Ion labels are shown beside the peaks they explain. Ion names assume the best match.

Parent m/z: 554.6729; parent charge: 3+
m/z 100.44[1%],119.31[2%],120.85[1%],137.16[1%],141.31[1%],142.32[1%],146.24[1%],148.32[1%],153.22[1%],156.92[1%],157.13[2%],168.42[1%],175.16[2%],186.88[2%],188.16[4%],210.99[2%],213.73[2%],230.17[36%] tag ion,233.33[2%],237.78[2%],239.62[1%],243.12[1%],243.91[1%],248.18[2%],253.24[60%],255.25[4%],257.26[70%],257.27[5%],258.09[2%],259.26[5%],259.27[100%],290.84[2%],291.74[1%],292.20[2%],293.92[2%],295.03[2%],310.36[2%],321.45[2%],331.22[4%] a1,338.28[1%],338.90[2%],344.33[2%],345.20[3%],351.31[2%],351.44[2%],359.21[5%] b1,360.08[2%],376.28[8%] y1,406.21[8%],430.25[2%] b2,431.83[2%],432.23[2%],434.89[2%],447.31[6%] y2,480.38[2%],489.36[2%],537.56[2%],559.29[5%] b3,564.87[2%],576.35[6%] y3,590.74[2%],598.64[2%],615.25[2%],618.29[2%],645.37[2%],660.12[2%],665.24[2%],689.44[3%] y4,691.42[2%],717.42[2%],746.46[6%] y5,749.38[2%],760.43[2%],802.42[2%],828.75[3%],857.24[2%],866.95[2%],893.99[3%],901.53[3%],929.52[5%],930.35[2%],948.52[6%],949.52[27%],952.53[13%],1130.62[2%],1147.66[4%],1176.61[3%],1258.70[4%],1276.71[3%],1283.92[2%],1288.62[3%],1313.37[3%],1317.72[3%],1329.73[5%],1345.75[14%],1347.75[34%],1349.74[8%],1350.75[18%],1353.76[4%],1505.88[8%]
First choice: [+229.1629]-EAEK[+229.1629]GLEAK[+229.1629]
ID confidence: fairly high, 90%
Modifications: a TMT 6/10/11-plex tag on the N-terminus, a TMT 6/10/11-plex tag on K4 and a TMT 6/10/11-plex tag on K9 | Chemical formula: C65[13C]12H131N14[15N]3O22 | Monoisotopic mass: 1660.9968 Da | Mass error: +0.0 ppm | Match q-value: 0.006 | Species: Mytilus galloprovincialis

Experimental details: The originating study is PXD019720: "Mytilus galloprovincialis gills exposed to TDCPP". Origin (species): Mytilus galloprovincialis. Digestion: trypsin. Run on LTQ Orbitrap Elite.